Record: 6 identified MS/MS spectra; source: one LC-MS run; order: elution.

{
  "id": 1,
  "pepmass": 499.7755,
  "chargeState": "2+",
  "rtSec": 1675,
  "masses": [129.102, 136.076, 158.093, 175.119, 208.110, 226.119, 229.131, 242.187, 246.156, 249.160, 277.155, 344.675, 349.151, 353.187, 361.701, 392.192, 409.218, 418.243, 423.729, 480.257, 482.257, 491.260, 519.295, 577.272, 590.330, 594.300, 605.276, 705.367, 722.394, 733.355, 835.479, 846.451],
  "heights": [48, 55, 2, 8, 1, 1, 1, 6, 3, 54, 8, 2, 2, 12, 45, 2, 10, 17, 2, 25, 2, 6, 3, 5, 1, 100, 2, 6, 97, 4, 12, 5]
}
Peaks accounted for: 136.076 (Y immonium); 158.093 (y1-17); 175.119 (y1); 229.131 (y2-17); 242.187 (internal-LK); 246.156 (y2); 249.160 (a2); 277.155 (b2); 349.151 (internal-NAY); 353.187 (y6-17^2); 361.701 (y6^2); 392.192 (y3-17); 409.218 (y3); 418.243 (y7^2); 480.257 (y4); 491.260 (parent-17^2); 519.295 (b4); 577.272 (y5-17); 590.330 (b5); 594.300 (y5); 705.367 (y6-17); 722.394 (y6); 835.479 (y7)
Possible sequences:
1. YLKNAYAR	99%
Mods: none
Cleavages seen: 7 of 7
From protein: Chloride intracellular channel protein 5 (CLIC5, Q9NZA1)
Position in protein: 376-383
Protein's organism: Homo sapiens

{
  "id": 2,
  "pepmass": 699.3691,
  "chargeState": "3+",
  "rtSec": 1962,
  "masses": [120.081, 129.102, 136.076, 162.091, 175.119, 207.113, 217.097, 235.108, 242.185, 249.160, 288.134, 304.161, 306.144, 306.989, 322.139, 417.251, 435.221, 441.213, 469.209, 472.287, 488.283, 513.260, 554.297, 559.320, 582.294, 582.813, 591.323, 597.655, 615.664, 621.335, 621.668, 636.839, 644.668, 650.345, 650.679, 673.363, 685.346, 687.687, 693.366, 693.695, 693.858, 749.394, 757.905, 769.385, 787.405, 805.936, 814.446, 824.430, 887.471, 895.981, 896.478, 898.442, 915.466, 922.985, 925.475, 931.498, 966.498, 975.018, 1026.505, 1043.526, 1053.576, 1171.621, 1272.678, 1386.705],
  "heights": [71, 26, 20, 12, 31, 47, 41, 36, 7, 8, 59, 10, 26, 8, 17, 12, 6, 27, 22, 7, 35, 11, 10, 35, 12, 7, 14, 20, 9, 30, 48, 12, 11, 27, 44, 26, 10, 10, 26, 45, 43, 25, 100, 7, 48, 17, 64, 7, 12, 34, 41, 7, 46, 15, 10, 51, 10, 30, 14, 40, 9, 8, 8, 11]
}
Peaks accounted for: 120.081 (F immonium); 136.076 (Y immonium); 175.119 (y1); 207.113 (a2); 217.097 (b2-18); 235.108 (b2); 242.185 (internal-IK); 288.134 (b3-18); 304.161 (y2); 306.144 (b3); 322.139 (internal-SAY); 417.251 (y3); 435.221 (internal-SAYI); 441.213 (a4); 469.209 (b4); 472.287 (internal-KNTK); 488.283 (y4); 513.260 (y9-18^2); 554.297 (a5); 559.320 (y5); 582.294 (b5); 582.813 (b10-17^2); 591.323 (b10^2); 597.655 (y15^3); 621.335 (y16^3); 621.668 (y16^3+i); 636.839 (y11^2); 650.345 (y17^3); 650.679 (y17^3+i); 673.363 (y6); 685.346 (y12-17^2); 693.366 (parent-18^3); 693.695 (parent-17^3); 693.858 (y12^2); 749.394 (y13-17^2); 757.905 (y13^2); 769.385 (b13^2); 787.405 (y7); 805.936 (y14-17^2); 814.446 (y14^2); 824.430 (b7); 887.471 (y15-17^2); 895.981 (y15^2); 896.478 (y15^2+i); 898.442 (y8-17); 915.466 (y8); 922.985 (y16-17^2); 925.475 (b8); 931.498 (y16^2); 966.498 (y17-17^2); 975.018 (y17^2); 1026.505 (y9-17); 1043.526 (y9); 1053.576 (b9); 1171.621 (y10); 1272.678 (y11); 1386.705 (y12)
Possible sequences:
1. FSAYIKNTKQQNNAALER	99%
Mods: none
Cleavages seen: 17 of 17
From protein: Chloride intracellular channel protein 5 (CLIC5, Q9NZA1)
Position in protein: 281-298
Protein's organism: Homo sapiens

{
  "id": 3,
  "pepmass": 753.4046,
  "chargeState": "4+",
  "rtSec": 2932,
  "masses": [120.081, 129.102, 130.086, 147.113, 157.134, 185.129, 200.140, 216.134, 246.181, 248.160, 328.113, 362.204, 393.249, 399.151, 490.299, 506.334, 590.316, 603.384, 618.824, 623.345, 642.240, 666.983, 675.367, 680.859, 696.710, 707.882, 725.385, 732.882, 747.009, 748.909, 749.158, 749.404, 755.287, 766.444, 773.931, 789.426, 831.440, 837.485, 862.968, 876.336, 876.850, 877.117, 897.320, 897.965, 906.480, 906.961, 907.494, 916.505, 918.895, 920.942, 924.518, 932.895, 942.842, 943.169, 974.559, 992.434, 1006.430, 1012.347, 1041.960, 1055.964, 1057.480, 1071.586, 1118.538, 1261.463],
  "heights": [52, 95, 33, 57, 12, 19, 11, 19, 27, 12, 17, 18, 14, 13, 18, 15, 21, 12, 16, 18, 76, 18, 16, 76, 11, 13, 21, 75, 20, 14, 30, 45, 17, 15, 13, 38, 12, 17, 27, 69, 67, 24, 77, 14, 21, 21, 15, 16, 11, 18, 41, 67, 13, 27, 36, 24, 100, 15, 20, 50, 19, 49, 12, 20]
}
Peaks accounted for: 120.081 (F immonium); 129.102 (y1-18); 130.086 (y1-17); 147.113 (y1); 157.134 (a2); 185.129 (b2); 248.160 (y2); 362.204 (y3); 490.299 (y4); 590.316 (b11^2); 603.384 (y5); 618.824 (b12^2); 675.367 (b13^2); 725.385 (b20^3); 732.882 (b14^2); 748.909 (parent-18^4); 749.158 (parent-17^4); 749.404 (parent-17^4+i); 766.444 (y6); 773.931 (y13^2); 789.426 (b15^2); 837.485 (y7); 862.968 (b16^2); 897.965 (b17-17^2); 906.480 (b17^2); 907.494 (y8-17); 916.505 (y16^2); 924.518 (y8); 942.842 (y25^3); 943.169 (y25^3+i); 1071.586 (y9)
Possible sequences:
1. LAAKHRESNTAGIDIFSKFSAYIKNTK	90%
Mods: none
Cleavages seen: 17 of 26
From protein: Chloride intracellular channel protein 5 (CLIC5, Q9NZA1)
Position in protein: 263-289
Protein's organism: Homo sapiens

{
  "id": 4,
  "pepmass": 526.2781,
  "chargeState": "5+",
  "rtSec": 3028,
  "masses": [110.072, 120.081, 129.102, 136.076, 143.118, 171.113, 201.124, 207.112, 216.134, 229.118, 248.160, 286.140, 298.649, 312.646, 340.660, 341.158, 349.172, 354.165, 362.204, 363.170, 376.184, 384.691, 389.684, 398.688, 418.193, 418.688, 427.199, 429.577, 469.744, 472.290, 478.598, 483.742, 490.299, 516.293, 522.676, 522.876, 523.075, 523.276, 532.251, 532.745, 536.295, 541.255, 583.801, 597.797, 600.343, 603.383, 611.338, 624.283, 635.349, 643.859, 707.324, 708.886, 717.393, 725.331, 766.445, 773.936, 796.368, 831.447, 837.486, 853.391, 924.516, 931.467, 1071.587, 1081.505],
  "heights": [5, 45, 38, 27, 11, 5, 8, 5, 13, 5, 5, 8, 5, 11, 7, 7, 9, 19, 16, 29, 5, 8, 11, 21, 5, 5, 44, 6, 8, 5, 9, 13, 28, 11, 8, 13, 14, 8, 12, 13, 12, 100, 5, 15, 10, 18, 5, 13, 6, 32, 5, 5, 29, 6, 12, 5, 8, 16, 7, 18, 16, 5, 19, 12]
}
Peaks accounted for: 110.072 (H immonium); 120.081 (F immonium); 129.102 (y1-18); 136.076 (Y immonium); 143.118 (internal-GI-28); 171.113 (internal-GI); 201.124 (internal-ID-28); 216.134 (internal-SK); 229.118 (internal-ID); 248.160 (y2); 286.140 (internal-GID); 312.646 (b5^2); 354.165 (b6-18^2); 362.204 (y3); 363.170 (b6^2); 376.184 (internal-DIF); 389.684 (b7-18^2); 398.688 (b7^2); 418.193 (b8-18^2); 418.688 (b8-17^2); 427.199 (b8^2); 429.577 (y11^3); 472.290 (y4-18); 478.598 (y12^3); 483.742 (b9^2); 490.299 (y4); 516.293 (y13^3); 522.676 (parent-18^5); 522.876 (parent-17^5); 523.075 (parent-17^5+i); 523.276 (parent-17^5+2i); 532.251 (b10-18^2); 532.745 (b10-17^2); 536.295 (y9^2); 541.255 (b10^2); 597.797 (b11^2); 600.343 (y10^2); 603.383 (y5); 611.338 (y16^3); 624.283 (b5); 635.349 (y11-17^2); 643.859 (y11^2); 707.324 (b6-18); 708.886 (y12-17^2); 717.393 (y12^2); 725.331 (b6); 766.445 (y6); 773.936 (y13^2); 796.368 (b7); 831.447 (y14^2); 837.486 (y7); 853.391 (b8); 924.516 (y8); 931.467 (b17^2); 1071.587 (y9); 1081.505 (b10)
Possible sequences:
1. HRESNTAGIDIFSKFSAYIKNTK	99%
Mods: none
Cleavages seen: 17 of 22
From protein: Chloride intracellular channel protein 5 (CLIC5, Q9NZA1)
Position in protein: 267-289
Protein's organism: Homo sapiens

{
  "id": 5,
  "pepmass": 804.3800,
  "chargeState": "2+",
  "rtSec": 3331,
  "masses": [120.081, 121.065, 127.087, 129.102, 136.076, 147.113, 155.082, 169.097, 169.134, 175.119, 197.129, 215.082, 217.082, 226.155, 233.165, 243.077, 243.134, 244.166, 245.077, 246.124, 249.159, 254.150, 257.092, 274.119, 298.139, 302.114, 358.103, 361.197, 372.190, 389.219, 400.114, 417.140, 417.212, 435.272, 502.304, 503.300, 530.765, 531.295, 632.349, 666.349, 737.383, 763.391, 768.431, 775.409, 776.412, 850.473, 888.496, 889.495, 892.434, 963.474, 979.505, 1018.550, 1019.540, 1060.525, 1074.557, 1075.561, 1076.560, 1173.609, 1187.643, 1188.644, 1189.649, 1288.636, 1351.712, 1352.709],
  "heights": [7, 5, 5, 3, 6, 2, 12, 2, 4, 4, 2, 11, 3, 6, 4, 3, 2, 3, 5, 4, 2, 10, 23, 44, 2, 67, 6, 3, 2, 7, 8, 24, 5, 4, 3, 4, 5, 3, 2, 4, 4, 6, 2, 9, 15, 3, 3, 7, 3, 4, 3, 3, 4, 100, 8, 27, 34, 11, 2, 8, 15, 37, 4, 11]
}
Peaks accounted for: 136.076 (Y immonium); 169.097 (internal-PA); 175.119 (y1); 298.139 (internal-PAE); 302.114 (b2-18); 361.197 (y2); 417.140 (b3-18); 530.765 (y9^2); 632.349 (y5); 763.391 (y6); 892.434 (y7); 963.474 (y8); 1060.525 (y9); 1173.609 (y10); 1288.636 (y11)
Possible sequences:
1. [+42.0106]-NYDIPAEMTGLWR	99%
Mods: acetylation on the N-terminus
Cleavages seen: 9 of 12
From protein: Chloride intracellular channel protein 5 (CLIC5, Q9NZA1)
Position in protein: 363-375
Protein's organism: Homo sapiens

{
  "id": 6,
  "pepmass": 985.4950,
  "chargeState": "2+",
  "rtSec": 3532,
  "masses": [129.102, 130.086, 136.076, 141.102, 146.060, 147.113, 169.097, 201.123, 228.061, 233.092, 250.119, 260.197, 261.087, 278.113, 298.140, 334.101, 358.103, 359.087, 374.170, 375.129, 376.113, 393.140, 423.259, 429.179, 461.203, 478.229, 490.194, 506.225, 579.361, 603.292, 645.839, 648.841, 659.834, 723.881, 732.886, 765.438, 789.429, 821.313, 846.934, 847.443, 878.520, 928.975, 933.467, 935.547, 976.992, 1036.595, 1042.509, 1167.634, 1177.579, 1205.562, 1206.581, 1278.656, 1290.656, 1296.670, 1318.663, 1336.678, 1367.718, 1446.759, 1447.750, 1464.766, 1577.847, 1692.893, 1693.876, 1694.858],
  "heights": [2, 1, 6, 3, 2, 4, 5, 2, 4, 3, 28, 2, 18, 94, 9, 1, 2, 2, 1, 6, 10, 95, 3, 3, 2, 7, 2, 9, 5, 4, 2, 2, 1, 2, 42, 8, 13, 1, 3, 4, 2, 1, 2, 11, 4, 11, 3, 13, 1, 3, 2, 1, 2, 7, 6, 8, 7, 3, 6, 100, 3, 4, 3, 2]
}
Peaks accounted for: 129.102 (y1-18); 130.086 (y1-17); 136.076 (Y immonium); 141.102 (internal-PA-28); 147.113 (y1); 169.097 (internal-PA); 250.119 (a2); 260.197 (y2); 261.087 (b2-17); 278.113 (b2); 298.140 (internal-PAE); 375.129 (b3-18); 376.113 (b3-17); 393.140 (b3); 423.259 (y3); 429.179 (internal-PAEM); 478.229 (a4); 506.225 (b4); 579.361 (y4); 648.841 (y10^2); 723.881 (y12-18^2); 732.886 (y12^2); 765.438 (y5); 789.429 (y13^2); 878.520 (y6); 935.547 (y7); 1036.595 (y8); 1167.634 (y9); 1278.656 (y10-18); 1296.670 (y10); 1367.718 (y11); 1446.759 (y12-18); 1447.750 (y12-17); 1464.766 (y12); 1577.847 (y13)
Possible sequences:
1. NYDIPAEMTGLWRYLK	99%
Mods: none
Cleavages seen: 14 of 15
From protein: Chloride intracellular channel protein 5 (CLIC5, Q9NZA1)
Position in protein: 363-378
Protein's organism: Homo sapiens

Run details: The sample was taken from Homo sapiens. Digestion: trypsin. The experiment used HCD for fragmentation.